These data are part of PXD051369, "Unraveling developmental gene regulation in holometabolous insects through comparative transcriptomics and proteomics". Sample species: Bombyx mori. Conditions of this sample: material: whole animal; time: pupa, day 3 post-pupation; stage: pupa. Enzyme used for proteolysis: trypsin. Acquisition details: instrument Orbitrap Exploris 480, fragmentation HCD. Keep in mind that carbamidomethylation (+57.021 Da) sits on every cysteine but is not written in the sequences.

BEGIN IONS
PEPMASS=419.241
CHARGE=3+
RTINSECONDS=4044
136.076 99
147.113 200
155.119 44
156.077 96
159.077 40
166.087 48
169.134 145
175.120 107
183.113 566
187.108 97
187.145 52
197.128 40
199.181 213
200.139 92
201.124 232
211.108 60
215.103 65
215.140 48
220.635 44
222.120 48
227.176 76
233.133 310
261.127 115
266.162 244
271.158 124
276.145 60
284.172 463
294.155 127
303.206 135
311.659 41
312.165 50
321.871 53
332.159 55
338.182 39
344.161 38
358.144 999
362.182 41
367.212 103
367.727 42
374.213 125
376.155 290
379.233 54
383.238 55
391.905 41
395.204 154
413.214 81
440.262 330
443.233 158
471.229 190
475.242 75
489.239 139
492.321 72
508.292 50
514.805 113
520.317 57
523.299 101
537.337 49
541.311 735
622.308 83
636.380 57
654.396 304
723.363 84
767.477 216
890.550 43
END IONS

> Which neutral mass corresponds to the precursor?
The expression (m/z − 1.00728) × 3 evaluates to 1254.701 Da.

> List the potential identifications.
EVM(+15.99)ILITGVHK
Reliability: high, 99%

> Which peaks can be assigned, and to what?
* 147.113 = y1
* 284.172 = y2
* 383.238 = y3
* 440.262 = y4
* 220.635 = y4 2+
* 541.311 = y5
* 271.158 = y5 2+
* 654.396 = y6
* 767.477 = y7
* 376.155 = b3
* 489.239 = b4
* 266.162 = y2-H2O
* 523.299 = y5-H2O
* 636.380 = y6-H2O
* 211.108 = b2-H2O
* 358.144 = b3-H2O
* 471.229 = b4-H2O
* 201.124 = a2
* 159.077 = internal TG
* 187.145 = internal IT-CO
* 197.128 = internal IT-H2O
* 199.181 = internal IL-CO
* 215.140 = internal IT
* 227.176 = internal IL
* 233.133 = internal M(+15.99)I-CO
* 261.127 = internal M(+15.99)I
* 294.155 = internal GVH
* 374.213 = internal M(+15.99)IL
* 395.204 = internal TGVH

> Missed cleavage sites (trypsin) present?
The peptide contains none.

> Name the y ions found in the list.
y1, y2, y3, y4, y5, y6 and y7.